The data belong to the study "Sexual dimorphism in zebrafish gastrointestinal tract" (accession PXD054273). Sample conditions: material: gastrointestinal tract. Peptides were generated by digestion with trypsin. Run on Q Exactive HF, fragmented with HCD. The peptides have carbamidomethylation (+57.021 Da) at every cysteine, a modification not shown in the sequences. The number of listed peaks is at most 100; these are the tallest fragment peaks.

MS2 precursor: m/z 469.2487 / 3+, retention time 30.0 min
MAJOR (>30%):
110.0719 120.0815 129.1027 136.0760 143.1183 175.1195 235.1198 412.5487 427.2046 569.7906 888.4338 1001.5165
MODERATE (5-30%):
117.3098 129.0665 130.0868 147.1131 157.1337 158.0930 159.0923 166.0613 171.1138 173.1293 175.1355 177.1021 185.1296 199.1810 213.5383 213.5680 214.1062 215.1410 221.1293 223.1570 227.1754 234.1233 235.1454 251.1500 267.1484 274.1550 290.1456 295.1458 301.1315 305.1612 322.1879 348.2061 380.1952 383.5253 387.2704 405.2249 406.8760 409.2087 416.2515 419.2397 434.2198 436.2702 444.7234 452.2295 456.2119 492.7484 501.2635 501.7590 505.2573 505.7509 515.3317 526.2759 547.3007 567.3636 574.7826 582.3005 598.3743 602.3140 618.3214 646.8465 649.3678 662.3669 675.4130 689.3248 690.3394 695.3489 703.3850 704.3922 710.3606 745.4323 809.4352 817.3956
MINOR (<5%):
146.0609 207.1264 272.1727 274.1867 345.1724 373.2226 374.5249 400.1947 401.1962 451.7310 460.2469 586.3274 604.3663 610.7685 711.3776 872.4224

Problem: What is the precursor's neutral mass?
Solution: Subtract 1.00728 from the m/z and multiply the result by 3: 1404.724 Da.

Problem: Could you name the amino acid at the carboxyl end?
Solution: The residue is arginine (R).

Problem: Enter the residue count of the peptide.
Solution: Residues: 12.

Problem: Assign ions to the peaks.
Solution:
| m/z | ion |
|---|---|
| 110.0719 | imm H |
| 136.0760 | imm Y |
| 143.1183 | a2 |
| 157.1337 | internal-LA-CO |
| 158.0930 | y1-NH3 |
| 171.1138 | b2 |
| 175.1195 | y1 |
| 185.1296 | internal-LA |
| 207.1264 | internal-PH-CO |
| 214.1062 | y3²⁺ |
| 223.1570 | internal-HL-CO |
| 235.1198 | internal-PH |
| 251.1500 | internal-HL |
| 290.1456 | y2 |
| 322.1879 | internal-HLA |
| 345.1724 | y5²⁺ |
| 348.2061 | internal-IPH |
| 380.1952 | y9³⁺ |
| 400.1947 | y6-H2O²⁺ |
| 405.2249 | b4 |
| 412.5487 | y10³⁺ |
| 419.2397 | internal-PHLA |
| 427.2046 | y3 |
| 444.7234 | y7²⁺ |
| 492.7484 | y8-NH3²⁺ |
| 501.2635 | y8²⁺ |
| 526.2759 | y4 |
| 547.3007 | internal-PHLAQ |
| 569.7906 | y9²⁺ |
| 618.3214 | y10²⁺ |
| 710.3606 | internal-PHLAQY |
| 817.3956 | y6 |
| 888.4338 | y7 |
| 1001.5165 | y8 |

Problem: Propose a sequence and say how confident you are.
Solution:
* GIPHLAQYVHDR, almost certain, 99%